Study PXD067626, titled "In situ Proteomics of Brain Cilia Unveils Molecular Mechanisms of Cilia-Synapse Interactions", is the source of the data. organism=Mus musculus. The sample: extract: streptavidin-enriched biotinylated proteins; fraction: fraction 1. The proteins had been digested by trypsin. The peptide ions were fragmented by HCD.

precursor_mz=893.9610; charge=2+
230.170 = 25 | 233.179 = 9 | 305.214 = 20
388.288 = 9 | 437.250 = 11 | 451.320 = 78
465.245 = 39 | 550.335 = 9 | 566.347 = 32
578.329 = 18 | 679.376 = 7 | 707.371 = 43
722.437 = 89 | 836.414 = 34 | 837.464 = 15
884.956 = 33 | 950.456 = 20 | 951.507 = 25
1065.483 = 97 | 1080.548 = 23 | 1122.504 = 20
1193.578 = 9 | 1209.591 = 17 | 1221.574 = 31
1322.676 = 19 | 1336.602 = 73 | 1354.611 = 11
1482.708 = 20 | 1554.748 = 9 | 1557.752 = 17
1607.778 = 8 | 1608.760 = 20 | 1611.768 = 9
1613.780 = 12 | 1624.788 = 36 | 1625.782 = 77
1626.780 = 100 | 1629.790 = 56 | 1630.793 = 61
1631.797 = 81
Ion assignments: {"y1": 451.320, "y2": 566.347, "y4": 722.437, "y5": 837.464, "y6": 951.507, "y7": 1080.548, "y8": 1209.591, "y9": 1322.676, "b1": 465.245, "b2": 578.329, "b3": 707.371, "b4": 836.414, "b5": 950.456, "b6": 1065.483, "b7": 1122.504, "b8": 1221.574, "b9": 1336.602, "a1": 437.250, "a2": 550.335, "a3": 679.376, "a8": 1193.578, "p-H2O^2+": 884.956, "cleaved tag": 305.214}
Proposed sequence: (+304.21)-C(+57.02)LEENN(+0.98)GVDK(+304.21)
Match confidence: very likely, 95%
Modifications: a TMTpro tag on the N-terminus, carbamidomethylation on C1, deamidation on N6 and a TMTpro tag on K10
Formula: C62[13C]14H125N15[15N]4O27S
Calculated mass: 1785.9064 Da
Matched intensity: 58%